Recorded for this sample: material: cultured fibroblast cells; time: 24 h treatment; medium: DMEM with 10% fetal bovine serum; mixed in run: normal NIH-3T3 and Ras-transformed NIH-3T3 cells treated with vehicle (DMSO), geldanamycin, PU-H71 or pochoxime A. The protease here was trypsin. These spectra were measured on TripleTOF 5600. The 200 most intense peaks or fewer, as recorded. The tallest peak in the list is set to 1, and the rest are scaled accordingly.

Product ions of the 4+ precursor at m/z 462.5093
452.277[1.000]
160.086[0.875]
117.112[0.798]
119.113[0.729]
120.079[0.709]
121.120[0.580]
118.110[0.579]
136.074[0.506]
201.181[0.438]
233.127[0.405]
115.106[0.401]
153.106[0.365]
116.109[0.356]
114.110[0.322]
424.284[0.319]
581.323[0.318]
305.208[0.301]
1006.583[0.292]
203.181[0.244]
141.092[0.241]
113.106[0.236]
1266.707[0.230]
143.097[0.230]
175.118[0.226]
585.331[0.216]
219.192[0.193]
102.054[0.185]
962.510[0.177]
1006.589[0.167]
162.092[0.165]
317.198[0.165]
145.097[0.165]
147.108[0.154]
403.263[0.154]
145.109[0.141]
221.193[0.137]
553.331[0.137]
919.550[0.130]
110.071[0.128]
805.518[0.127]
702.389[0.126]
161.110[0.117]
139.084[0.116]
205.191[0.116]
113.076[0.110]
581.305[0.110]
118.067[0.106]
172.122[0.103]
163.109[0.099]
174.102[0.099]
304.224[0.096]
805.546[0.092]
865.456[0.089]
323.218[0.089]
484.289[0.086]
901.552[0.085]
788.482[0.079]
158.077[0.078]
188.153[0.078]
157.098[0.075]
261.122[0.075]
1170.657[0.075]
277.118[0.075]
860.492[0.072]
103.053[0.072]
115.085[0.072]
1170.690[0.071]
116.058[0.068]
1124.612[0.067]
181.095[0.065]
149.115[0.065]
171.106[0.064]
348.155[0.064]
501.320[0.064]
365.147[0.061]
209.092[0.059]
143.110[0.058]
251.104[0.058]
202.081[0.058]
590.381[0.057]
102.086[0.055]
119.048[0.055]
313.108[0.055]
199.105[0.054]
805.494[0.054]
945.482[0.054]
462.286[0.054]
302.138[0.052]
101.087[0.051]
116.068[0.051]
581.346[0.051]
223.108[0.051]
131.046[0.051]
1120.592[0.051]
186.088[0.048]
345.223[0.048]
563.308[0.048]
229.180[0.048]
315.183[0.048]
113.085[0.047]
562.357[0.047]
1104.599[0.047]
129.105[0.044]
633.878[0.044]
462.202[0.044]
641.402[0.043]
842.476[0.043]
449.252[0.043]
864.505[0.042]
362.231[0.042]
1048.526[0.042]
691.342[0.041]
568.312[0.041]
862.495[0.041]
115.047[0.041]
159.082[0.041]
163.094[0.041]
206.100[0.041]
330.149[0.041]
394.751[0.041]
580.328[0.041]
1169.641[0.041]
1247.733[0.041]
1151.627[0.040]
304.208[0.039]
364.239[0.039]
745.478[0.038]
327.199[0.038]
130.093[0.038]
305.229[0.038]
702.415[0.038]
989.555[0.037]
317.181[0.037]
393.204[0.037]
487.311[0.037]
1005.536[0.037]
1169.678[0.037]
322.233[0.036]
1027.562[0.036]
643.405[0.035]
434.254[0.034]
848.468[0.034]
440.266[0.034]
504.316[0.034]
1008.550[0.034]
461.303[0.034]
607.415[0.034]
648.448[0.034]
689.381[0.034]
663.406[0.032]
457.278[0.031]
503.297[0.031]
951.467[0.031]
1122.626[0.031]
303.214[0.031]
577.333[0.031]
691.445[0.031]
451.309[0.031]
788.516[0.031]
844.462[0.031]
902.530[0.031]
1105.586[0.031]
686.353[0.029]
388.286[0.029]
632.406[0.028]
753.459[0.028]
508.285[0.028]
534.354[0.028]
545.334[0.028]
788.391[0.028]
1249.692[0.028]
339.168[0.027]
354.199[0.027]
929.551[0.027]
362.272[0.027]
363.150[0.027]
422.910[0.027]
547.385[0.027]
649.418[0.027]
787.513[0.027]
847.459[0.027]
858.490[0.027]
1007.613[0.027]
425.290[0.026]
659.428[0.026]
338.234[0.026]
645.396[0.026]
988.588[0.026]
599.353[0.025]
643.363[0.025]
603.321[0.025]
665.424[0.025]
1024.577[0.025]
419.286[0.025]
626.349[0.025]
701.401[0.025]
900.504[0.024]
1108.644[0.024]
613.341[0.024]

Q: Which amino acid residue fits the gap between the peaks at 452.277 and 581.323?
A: Subtraction gives 129.046, which matches the residue mass of glutamate (E) (129.043).

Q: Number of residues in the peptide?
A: 10 amino acid residues.

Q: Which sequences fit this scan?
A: (itraq8)-FEPYSNPTK(itraq8)R
Estimated probability: 99%

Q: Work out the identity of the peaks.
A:
y1	175.118
y2	607.415
y4	805.518
y4 2+	403.263
y6	1006.589
y7 2+	585.331
y8	1266.707
y8 3+	422.910
b1	452.277
b2	581.323
y3-NH3	691.445
y4-H2O	787.513
y4-NH3 2+	394.751
y5-H2O	901.552
y5-NH3	902.530
y6-H2O	988.588
b2-H2O	563.308
a1	424.284
a2	553.331
internal PYS	348.155
internal YSN	365.147
Imm-E	102.054
Imm-Y	136.074
reporter	113.106
reporter	114.110
reporter	115.106
reporter	116.109
reporter	117.112
reporter	118.110
reporter	119.113
reporter	121.120
a1 13C	425.290

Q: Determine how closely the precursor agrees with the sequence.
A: Calculation gives m/z 462.5122, hence an error of -6.4 ppm.